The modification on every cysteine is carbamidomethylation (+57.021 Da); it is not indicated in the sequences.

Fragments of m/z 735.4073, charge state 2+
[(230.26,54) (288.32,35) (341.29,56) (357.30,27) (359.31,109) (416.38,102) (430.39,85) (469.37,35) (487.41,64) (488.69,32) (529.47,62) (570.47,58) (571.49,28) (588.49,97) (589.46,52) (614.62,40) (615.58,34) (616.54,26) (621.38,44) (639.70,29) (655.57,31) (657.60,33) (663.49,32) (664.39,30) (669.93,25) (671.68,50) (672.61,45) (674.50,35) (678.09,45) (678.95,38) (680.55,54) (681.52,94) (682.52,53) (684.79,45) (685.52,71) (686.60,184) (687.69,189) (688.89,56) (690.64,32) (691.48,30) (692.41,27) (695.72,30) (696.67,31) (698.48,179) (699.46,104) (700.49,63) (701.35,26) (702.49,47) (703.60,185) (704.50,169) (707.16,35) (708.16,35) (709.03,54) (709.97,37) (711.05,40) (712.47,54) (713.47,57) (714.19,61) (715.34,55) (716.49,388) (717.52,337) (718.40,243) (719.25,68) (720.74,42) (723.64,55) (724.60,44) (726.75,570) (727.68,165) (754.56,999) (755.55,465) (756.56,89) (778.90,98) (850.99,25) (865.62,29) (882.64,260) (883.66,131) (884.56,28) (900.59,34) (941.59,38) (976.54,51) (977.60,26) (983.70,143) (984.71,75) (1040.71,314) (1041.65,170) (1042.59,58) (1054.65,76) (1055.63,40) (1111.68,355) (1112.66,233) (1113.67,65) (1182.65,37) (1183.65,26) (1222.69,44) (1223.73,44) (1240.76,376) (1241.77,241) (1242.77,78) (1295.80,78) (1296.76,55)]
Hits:
  TKEAGTQPQLQIR (confidence 99%)
Modified residues: none
Molecular formula: C62H108N20O21
Error: +0.2 ppm
Matched intensity: 60%
From protein: Hypoxia up-regulated protein 1 (Hyou1, Q63617)
Protein positions: 250-262
Protein's organism: Rattus norvegicus
Neutral mass: 1468.800 Da
Fragment ions:
y6 754.56
precursor-H2O^2 726.75
y6+i 755.55
b7 716.49
y11 1240.76
y10 1111.68
y9 1040.71
y7 882.64
y11+i 1241.77
y10+i 1112.66
b7-H2O 698.48
y9+i 1041.65
y8 983.70
y7+i 883.66
b3 359.31
y3 416.38
b6 588.49
b4 430.39
b12 1295.80
b10 1054.65
y8+i 984.71
b5 487.41
y4 529.47
b6-H2O 570.47
b3-H2O 341.29
b12+i 1296.76
b2 230.26
y11-H2O 1222.69
y11-NH3 1223.73
b10+i 1055.63
b9 941.59
b11 1182.65
b5-H2O 469.37
y2 288.32
y5 657.60
y7-NH3 865.62
b11+i 1183.65

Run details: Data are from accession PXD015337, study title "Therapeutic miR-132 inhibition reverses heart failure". The sample derives from Rattus norvegicus. Neonatal rat cardiomyocytes were transfected with pre-miR-132 or a negative control miRNA to study how miR-132 overexpression changes the membrane proteome. The proteomic data support a larger study of antimiR-132 as a heart failure therapy. Sample conditions: material: neonatal rat cardiomyocytes, membrane protein fraction. Cleavage enzyme: trypsin. The instrument in this experiment was Orbitrap Fusion Lumos. Fragment masses are of low resolution, good to about 0.5 m/z.